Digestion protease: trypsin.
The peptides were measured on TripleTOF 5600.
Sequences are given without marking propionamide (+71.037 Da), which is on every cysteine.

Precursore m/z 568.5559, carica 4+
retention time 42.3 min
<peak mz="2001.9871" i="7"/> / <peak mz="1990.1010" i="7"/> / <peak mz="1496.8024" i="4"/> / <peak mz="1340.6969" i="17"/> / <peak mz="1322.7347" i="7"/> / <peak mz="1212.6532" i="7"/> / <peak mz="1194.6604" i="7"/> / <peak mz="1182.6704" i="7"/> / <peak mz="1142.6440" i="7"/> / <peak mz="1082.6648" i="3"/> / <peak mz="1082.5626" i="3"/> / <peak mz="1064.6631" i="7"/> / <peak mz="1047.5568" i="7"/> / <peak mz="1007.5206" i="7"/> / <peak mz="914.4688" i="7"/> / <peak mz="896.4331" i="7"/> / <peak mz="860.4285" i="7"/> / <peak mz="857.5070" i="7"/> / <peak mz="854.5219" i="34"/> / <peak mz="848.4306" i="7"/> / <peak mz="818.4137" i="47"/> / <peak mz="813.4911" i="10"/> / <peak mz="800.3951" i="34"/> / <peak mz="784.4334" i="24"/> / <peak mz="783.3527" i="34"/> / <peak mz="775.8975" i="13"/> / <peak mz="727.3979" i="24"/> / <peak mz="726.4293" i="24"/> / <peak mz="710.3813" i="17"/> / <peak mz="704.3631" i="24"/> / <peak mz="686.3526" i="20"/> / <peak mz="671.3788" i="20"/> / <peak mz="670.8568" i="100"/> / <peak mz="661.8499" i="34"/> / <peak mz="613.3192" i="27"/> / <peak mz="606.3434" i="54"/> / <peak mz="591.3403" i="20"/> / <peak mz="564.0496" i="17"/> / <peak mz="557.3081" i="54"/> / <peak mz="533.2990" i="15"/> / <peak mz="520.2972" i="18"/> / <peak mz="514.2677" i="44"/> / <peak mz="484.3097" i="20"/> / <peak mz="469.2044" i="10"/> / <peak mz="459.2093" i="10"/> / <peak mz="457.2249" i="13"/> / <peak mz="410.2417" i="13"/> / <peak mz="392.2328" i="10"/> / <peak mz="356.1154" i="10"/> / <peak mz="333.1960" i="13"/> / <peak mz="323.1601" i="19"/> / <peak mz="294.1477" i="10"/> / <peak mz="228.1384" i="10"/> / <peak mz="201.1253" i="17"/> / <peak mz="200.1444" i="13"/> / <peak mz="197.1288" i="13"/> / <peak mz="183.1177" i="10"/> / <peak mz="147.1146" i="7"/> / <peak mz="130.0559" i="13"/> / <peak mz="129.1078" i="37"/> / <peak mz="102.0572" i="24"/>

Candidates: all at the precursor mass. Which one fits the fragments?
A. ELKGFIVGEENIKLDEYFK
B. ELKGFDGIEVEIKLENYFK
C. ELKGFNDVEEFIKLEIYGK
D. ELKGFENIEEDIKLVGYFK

(D)
Tally of matched b and y ions: 1 for A, 1 for B, 1 for C and 12 for D.

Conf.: secure
What each peak is: 102.0572 -> a1 | 147.1146 -> y1 | 228.1384 -> internal-NI | 333.1960 -> internal-KGF | 410.2417 -> b4-H2O | 484.3097 -> y8++ | 514.2677 -> y4 | 533.2990 -> y9-NH3++ | 557.3081 -> b5-H2O | 564.0496 -> prec-H2O++++ | 606.3434 -> y10++ | 661.8499 -> y11-H2O++ | 670.8568 -> y11++ | 686.3526 -> b6-H2O | 704.3631 -> b6 | 726.4293 -> y6 | 727.3979 -> y12++ | 775.8975 -> y13-NH3++ | 784.4334 -> y13++ | 800.3951 -> b7-H2O | 818.4137 -> b7 | 854.5219 -> y7 | 914.4688 -> b8-NH3 | 1194.6604 -> y10-NH3 | 1322.7347 -> y11-H2O | 1340.6969 -> y11